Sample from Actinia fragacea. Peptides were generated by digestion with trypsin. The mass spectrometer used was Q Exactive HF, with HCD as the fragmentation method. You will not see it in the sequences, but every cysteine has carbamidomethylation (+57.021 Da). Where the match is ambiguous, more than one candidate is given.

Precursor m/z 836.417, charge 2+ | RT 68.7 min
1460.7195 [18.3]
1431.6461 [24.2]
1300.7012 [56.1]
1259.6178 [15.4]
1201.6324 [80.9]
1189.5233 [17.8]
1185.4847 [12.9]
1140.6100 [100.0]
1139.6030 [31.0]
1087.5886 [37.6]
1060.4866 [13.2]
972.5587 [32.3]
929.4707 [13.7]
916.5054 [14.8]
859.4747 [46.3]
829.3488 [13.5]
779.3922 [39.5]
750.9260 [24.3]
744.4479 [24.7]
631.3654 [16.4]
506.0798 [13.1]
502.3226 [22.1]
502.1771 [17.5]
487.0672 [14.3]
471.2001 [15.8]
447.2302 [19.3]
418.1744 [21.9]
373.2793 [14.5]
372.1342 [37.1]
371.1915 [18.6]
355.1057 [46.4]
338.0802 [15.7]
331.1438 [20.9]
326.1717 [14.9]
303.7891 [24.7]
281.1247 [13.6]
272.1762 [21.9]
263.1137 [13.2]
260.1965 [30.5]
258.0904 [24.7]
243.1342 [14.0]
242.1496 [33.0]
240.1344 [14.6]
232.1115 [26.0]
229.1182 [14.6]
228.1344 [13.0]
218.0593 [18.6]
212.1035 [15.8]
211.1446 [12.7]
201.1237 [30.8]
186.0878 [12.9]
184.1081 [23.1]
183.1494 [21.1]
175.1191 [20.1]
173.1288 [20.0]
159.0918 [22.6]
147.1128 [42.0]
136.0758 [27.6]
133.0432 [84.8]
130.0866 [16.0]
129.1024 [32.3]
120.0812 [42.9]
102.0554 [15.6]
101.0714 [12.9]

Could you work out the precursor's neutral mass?
By the relation M = (m/z − 1.00728) × 2, M is 1670.819 Da.

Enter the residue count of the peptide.
A total of 14 residues.

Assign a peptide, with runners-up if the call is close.
NPCVNDIDLEELIK [firm, 99%]

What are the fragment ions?
102.0554 -> immonium E, 129.1024 -> y1-H2O, 130.0866 -> y1-NH3, 133.0432 -> immonium C(cam), 147.1128 -> y1, 184.1081 -> a2, 212.1035 -> b2, 260.1965 -> y2, 355.1057 -> b3-NH3, 372.1342 -> b3, 373.2793 -> y3, 471.2001 -> b4, 502.3226 -> y4, 631.3654 -> y5, 744.4479 -> y6, 779.3922 -> y13++, 859.4747 -> y7, 972.5587 -> y8, 1087.5886 -> y9, 1201.6324 -> y10, 1300.7012 -> y11, 1460.7195 -> y12

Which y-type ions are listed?
y1, y2, y3, y4, y5, y6, y7, y8, y9, y10, y11, y12 and y13.

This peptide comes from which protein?
Potassium channel subfamily K member 1-like (LOC116294364, A0A6P8HRR0, Actinia tenebrosa), residues 52 to 65.

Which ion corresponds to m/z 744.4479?
The peak at m/z 744.4479 is y6: the last 6 residues (LEELIK), charge 1+.

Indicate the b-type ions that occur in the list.
b2, b3 and b4.